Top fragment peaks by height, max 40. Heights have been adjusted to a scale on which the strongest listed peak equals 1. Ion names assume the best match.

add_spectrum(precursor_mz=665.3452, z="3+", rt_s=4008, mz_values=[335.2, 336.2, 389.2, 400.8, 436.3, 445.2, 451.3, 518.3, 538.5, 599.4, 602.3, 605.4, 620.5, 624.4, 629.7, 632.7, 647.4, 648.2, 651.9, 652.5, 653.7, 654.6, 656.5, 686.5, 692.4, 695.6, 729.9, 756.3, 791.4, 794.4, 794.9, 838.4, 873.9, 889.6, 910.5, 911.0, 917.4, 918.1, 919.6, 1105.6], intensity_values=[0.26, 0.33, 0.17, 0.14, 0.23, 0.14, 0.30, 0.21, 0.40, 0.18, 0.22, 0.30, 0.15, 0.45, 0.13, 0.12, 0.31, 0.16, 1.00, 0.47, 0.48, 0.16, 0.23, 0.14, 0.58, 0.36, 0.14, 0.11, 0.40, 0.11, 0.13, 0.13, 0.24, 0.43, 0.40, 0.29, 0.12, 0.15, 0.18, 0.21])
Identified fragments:
* 389.2 = y3
* 518.3 = y4
* 605.4 = y5
* 692.4 = y6
* 791.4 = y7
* 919.6 = y8
* 1105.6 = y9
* 632.7 = y11++
* 889.6 = b7
* 538.5 = b8++
* 602.3 = b9++
* 651.9 = b10++
* 695.6 = b11++
* 910.5 = b15++
* 451.3 = y8-H2O++
* 656.5 = b4-H2O
* 686.5 = b11-H2O++
* 794.4 = b13-H2O++
Likeliest peptide: (tmtpro)-GALQGSAWQVSSEDVR, confident, 99%
Elemental formula: C79[13C]7H137N23[15N]2O29 | Share of listed intensity explained: 54% | Precursor neutral mass: 1993.014 Da | Order not fixed by the main ion series: G1-G5, S6-A7, D14-V15

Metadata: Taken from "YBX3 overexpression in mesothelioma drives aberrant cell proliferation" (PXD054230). Biological source: Homo sapiens. Conditions of this sample: material: cultured cells; extract: OOPS interface (RNA-bound proteins); mixed conditions: mesothelioma patient-derived cell lines 7T, 8T, 13T and healthy primary control cells. Protease for the digest: trypsin. Instrument: Orbitrap Fusion Lumos (fragmentation by CID). Low-resolution MS/MS; allow 0.5 m/z on fragment masses.